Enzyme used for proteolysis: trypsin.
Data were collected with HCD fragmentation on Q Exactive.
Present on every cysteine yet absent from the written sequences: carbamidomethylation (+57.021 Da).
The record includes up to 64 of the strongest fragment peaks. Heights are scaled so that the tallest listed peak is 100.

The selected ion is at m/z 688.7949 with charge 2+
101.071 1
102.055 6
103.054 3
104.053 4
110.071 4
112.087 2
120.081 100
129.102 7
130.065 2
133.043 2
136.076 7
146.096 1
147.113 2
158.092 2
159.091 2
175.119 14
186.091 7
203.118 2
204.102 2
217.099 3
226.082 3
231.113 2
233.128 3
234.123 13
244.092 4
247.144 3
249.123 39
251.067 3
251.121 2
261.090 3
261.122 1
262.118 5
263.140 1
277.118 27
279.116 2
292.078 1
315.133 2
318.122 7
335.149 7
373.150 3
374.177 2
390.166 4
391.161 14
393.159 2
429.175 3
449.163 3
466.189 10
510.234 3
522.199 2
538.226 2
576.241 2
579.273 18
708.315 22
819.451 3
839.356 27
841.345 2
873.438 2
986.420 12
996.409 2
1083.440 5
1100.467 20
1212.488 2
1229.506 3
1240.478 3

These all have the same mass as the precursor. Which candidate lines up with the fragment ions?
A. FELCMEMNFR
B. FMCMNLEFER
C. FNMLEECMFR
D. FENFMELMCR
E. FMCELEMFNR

The answer is FENFMELMCR, option D. The matched b and y ions number 4 for A, 3 for B, 4 for C, 12 for D and 3 for E.

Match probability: 0.99
What each peak is: Imm-E = 102.06 | Imm-M = 104.05 | Imm-R-NH3 = 112.09 | Imm-F = 120.08 | Imm-C(cam) = 133.04 | y1-NH3 = 158.09 | y1 = 175.12 | internal-EN-H2O = 226.08 | internal-NF-CO = 234.12 | internal-EN = 244.09 | a2 = 249.12 | internal-FM-CO = 251.12 | internal-ME = 261.09 | internal-NF = 262.12 | b2 = 277.12 | internal-FM = 279.12 | internal-MC = 292.08 | y2-NH3 = 318.12 | y2 = 335.15 | b3-H2O = 373.15 | internal-MEL = 374.18 | b3 = 391.16 | internal-NFM = 393.16 | y3-NH3 = 449.16 | y3 = 466.19 | a4 = 510.23 | internal-ENFM = 522.20 | b4 = 538.23 | y4 = 579.27 | y5 = 708.32 | y6 = 839.36 | y7 = 986.42 | y8-NH3 = 1083.44 | y8 = 1100.47 | y9-NH3 = 1212.49 | y9 = 1229.51